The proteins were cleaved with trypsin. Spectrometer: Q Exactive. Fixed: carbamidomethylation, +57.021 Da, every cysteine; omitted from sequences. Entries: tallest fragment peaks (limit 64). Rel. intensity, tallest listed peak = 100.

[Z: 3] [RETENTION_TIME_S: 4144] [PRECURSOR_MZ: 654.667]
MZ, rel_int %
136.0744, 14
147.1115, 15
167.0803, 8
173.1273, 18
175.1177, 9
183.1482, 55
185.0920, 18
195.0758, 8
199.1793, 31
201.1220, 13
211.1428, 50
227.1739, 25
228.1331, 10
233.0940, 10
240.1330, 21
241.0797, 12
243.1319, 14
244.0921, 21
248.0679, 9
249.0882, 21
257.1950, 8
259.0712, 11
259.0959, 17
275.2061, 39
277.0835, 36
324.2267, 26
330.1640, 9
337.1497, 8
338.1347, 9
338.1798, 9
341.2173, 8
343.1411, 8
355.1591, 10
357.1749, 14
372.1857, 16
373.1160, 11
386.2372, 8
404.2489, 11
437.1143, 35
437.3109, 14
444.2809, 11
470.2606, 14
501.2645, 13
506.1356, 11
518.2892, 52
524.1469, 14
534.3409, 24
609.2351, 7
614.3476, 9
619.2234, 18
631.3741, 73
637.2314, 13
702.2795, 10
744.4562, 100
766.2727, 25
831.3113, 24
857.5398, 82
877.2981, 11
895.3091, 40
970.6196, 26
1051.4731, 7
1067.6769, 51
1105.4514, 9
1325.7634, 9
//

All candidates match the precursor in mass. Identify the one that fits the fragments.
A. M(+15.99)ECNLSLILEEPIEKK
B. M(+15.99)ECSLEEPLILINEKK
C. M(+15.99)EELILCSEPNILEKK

The peptide is M(+15.99)ECSLEEPLILINEKK (B). The matched b and y ions number 5 for A, 18 for B and 5 for C.

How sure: 99%
Peak annotations: 147.1115 y(1) +K; 275.2061 y(2) +K; 404.2489 y(3) +E; 518.2892 y(4) +N; 631.3741 y(5) +I; 744.4562 y(6) +L; 857.5398 y(7) +I; 970.6196 y(8) +L; 1067.6769 y(9) +P; 534.3409 y(9) 2+; 1325.7634 y(11) +EE; 277.0835 b(2) +M(+15.99)E; 437.1143 b(3) +C; 524.1469 b(4) +S; 637.2314 b(5) +L; 766.2727 b(6) +E; 895.3091 b(7) +E; 1105.4514 b(9) +PL; 257.1950 y(2)-H2O; 386.2372 y(3)-H2O; 501.2645 y(4)-NH3; 614.3476 y(5)-NH3; 259.0712 b(2)-H2O; 373.1160 b(3)-CH4SO; 506.1356 b(4)-H2O; 619.2234 b(5)-H2O; 831.3113 b(7)-CH4SO; 877.2981 b(7)-H2O; 249.0882 a(2); 609.2351 a(5); 173.1273 internal-SL-CO; 183.1482 internal-PL-CO; 199.1793 internal-LI-CO; 201.1220 internal-SL; 211.1428 internal-PL; 227.1739 internal-LI; 228.1331 internal-IN; 243.1319 internal-LE; 244.0921 internal-NE; 248.0679 internal-CS; 324.2267 internal-PLI; 330.1640 internal-SLE; 341.2173 internal-LIN; 357.1749 internal-INE; 372.1857 internal-NEK; 437.3109 internal-PLIL; 470.2606 internal-LINE